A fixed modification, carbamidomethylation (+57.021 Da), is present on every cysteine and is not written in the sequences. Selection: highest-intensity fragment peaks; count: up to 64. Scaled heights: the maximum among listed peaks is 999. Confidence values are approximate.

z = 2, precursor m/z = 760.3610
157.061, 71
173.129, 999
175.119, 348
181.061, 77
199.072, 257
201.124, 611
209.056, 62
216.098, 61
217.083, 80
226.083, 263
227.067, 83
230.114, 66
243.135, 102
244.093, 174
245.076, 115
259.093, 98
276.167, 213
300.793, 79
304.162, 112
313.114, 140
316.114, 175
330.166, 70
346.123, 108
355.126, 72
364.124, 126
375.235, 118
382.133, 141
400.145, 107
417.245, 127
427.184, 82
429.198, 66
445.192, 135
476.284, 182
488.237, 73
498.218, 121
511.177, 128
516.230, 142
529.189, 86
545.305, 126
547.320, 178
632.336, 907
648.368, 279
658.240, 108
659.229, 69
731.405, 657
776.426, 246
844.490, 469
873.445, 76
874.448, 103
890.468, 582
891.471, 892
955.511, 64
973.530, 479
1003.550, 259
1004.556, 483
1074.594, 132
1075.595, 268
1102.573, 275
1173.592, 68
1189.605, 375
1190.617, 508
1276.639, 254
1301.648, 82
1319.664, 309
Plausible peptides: {"ENSSEELVSQLER": "90%"}
Modifications: none | Elemental formula: C61H102N18O27 | Calculated mass: 1518.7162 Da | Precursor error: -5.7 ppm | Bond coverage: 11 of 12 | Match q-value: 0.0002 | Precursor neutral mass: 1518.707 Da | Residues whose order the peaks leave open: E1-N2
Peaks accounted for: y1 (175.119); a2 (216.098); b2-H2O (226.083); b2-NH3 (227.067); b2 (244.093); y2 (304.162); b3-H2O (313.114); int(SEE) (346.123); b4-H2O (400.145); y3 (417.245); b5-H2O (529.189); y4 (545.305); y5 (632.336); y6 (731.405); y7 (844.490); y8 (973.530); y9 (1102.573); y10 (1189.605); y10+i (1190.617); y11 (1276.639)
Likely also present: SLEDALNQTATVTR (2+), giving b2 (201.124); y2 (276.167); b3 (330.166); y3 (375.235); b4 (445.192); y4 (476.284); b5 (516.230); y5 (547.320); y6 (648.368); y7 (776.426); y8 (890.468); y9 (1003.550); y10 (1074.594)

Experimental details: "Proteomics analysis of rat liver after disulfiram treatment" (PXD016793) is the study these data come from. This sample is of Rattus norvegicus origin. Conditions of this sample: strain: Sprague-Dawley; material: liver; treatment: none (standard diet alone); dose: 0 mg/kg body weight; medium: standard diet; time: 12 weeks. enzyme=trypsin. Peptides were fragmented with HCD and the spectra were recorded on Q Exactive.